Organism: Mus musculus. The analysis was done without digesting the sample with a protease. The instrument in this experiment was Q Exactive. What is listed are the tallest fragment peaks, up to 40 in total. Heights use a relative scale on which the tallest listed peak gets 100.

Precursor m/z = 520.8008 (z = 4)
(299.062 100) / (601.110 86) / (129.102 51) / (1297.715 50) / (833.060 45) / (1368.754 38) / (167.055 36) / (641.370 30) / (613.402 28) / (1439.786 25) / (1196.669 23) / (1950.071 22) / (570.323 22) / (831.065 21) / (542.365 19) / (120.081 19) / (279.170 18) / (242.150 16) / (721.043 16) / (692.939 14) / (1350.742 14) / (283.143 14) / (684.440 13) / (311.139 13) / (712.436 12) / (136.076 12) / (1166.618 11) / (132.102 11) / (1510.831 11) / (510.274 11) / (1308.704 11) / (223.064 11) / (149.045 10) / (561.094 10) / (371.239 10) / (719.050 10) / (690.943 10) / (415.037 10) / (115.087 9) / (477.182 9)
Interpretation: LQKSLAAATGKQELAKYFL (firm, 99%)
Elemental formula: C96H158N24O27; Precursor mass error: +0.6 ppm; Backbone bonds with an ion: 9 of 18; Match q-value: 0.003; Protein: Somatostatin (Sst, P60041); Protein positions: 35-53; Stretches of unproven order: L1-Q2, K3-A6, G10-L14, K16-Y17
Assignments: 1297.715 = y11, 1368.754 = y12, 641.370 = y5, 1439.786 = y13, 1196.669 = y10, 1950.071 = y18-NH3, 570.323 = y4, 120.081 = Imm-F, 279.170 = y2, 242.150 = b2, 1350.742 = y12-H2O, 684.440 = a7, 712.436 = b7, 136.076 = Imm-Y, 132.102 = y1, 510.274 = AKYF internal